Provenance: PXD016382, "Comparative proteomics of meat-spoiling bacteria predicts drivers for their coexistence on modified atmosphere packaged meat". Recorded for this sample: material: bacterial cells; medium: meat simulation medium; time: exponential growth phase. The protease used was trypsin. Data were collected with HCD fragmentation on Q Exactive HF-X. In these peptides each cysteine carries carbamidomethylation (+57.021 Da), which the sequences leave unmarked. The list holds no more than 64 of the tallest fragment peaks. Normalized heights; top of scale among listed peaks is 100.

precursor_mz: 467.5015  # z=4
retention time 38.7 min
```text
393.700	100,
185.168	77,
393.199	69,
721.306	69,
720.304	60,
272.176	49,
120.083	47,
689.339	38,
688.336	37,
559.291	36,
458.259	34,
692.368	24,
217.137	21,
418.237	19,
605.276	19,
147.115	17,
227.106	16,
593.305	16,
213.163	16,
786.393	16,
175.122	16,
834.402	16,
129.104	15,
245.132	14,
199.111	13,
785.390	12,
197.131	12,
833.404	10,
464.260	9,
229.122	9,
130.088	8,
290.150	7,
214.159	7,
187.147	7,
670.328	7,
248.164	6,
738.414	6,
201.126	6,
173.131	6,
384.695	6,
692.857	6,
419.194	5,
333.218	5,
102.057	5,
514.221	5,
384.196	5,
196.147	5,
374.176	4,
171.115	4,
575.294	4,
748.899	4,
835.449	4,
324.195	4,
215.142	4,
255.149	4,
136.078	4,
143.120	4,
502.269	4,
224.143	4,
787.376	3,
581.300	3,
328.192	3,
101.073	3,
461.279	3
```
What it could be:
- QEILDEAHKQVDNVTK [fairly high, 90%]
Modifications: none; Molecular formula: C79H131N23O29; Backbone bonds with an ion: 4 of 15; Source protein: DNA-directed RNA polymerase subunit beta' (rpoC, A0A2R7ZTM7); Position in protein: 670-685; Taxon: Carnobacterium divergens; Residues whose order the peaks leave open: Q1-I3, L4-D12, N13-V14
Ions assigned: {"147.115": "y1+", "248.164": "y2+", "461.279": "y4+", "748.899": "y13++", "130.088": "y1-NH3+", "786.393": "y7-NH3+", "393.700": "y7-NH3++", "581.300": "b5-H2O+", "101.073": "a1+"}